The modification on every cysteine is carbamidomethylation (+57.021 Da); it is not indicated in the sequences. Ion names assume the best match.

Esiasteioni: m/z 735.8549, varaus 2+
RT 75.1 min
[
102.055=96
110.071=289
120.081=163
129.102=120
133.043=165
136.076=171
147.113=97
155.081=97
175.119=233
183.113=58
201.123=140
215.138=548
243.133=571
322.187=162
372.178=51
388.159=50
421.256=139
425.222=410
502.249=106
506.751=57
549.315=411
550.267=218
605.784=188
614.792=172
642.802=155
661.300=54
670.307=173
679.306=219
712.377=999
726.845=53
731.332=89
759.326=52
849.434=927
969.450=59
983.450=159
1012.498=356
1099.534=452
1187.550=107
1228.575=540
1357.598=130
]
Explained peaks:
y1	175.12
y2	322.19
y3	421.26
y4	549.32
y5	712.38
y6	849.43
y6++	425.22
y7	1012.50
y7++	506.75
y8	1099.53
y8++	550.27
y9	1228.58
y9++	614.79
y10	1357.60
y10++	679.31
b2	243.13
b3	372.18
b6	759.33
y9-H2O++	605.78
y10-H2O++	670.31
a2	215.14
a6	731.33
parent-H2O++	726.85
SYH internal	388.16
imm E	102.06
imm H	110.07
imm F	120.08
imm Y	136.08
Shortlist:
- LEESYHYQVFR | 0.99
Monoisotopic mass: 1469.6939 Da | Error: +0.9 ppm | Explained intensity: 86% | Source protein: Spectrin alpha chain, erythrocytic 1 (Spta1, P08032) | Location: 48-58 | Taxon: Mus musculus | Order taken from the database: none

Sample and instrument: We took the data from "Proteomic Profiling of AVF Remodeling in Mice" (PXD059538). Source species: Mus musculus. The sample: material: inferior vena cava tissue; time: postoperative day 7. The peptides result from digestion with trypsin. Mass spectrometer: Q Exactive HF.